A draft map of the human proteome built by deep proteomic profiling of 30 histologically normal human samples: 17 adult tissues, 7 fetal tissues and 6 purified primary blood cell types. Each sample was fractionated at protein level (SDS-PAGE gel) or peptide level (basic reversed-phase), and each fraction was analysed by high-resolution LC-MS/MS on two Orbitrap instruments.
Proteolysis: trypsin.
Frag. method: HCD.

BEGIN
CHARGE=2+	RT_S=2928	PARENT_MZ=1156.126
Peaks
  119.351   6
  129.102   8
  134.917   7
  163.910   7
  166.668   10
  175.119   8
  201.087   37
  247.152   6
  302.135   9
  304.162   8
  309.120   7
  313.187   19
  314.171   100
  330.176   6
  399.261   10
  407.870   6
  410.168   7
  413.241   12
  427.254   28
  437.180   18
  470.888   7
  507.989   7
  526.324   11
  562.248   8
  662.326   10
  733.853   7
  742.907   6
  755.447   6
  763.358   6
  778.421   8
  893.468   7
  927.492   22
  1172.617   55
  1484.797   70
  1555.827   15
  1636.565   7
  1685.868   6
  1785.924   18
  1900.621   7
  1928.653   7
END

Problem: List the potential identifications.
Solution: AELLVTEAPSKPITVTVEEQ[+0.9840]R
Match confidence: 99%

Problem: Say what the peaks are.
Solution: 175.119 y1 | 201.087 b2 | 302.135 internal-TEA | 304.162 y2 | 313.187 internal-PSK | 314.171 b3 | 399.261 a4 | 427.254 b4 | 526.324 b5 | 562.248 y4 | 742.907 y13 2+ | 778.421 y14 2+ | 893.468 y16 2+ | 1172.617 y10 | 1484.797 y13 | 1555.827 y14 | 1785.924 y16

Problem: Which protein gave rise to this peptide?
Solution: Basement membrane-specific heparan sulfate proteoglycan core protein (HSPG2, P98160), residues 1759 to 1779.

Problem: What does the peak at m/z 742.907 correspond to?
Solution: What appears at m/z 742.907 is y13 2+, namely the last 13 residues (PSKPITVTVEEQR), charge 2+.

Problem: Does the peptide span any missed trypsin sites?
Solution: No missed sites.